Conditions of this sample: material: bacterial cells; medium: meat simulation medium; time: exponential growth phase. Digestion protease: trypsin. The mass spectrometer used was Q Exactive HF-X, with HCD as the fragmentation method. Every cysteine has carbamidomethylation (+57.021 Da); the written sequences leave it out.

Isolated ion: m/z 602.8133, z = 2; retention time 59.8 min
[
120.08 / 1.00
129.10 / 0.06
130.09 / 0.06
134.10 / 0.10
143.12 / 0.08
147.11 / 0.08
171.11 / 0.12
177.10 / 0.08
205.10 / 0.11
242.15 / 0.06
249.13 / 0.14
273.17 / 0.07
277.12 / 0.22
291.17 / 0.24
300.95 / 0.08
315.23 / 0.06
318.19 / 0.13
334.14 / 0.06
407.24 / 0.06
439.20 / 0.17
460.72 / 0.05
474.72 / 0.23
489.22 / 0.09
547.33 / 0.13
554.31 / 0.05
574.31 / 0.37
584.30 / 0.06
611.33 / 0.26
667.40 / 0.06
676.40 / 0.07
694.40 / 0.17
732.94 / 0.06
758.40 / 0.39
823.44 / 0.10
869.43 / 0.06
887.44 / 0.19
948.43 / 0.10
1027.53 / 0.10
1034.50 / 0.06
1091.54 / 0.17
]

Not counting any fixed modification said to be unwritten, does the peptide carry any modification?
Yes, the peptide bears oxidation on M8.

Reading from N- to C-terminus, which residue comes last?
Lysine (K).

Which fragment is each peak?
120.08 immonium F, 129.10 y1-18, 130.09 y1-17, 143.12 a2, 147.11 y1, 171.11 b2, 177.10 GF-28 internal, 205.10 GF internal, 249.13 FE-28 internal, 277.12 FE internal, 318.19 b3, 334.14 GFE internal, 407.24 y3, 547.33 y5-64, 554.31 y4, 611.33 y5, 694.40 y6-64, 758.40 y6, 823.44 y7-64, 869.43 y7-18, 887.44 y7, 1027.53 y9-64, 1091.54 y9

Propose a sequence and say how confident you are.
LGFEFGFM[Oxidation]IK, high, 99%

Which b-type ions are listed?
b2 and b3.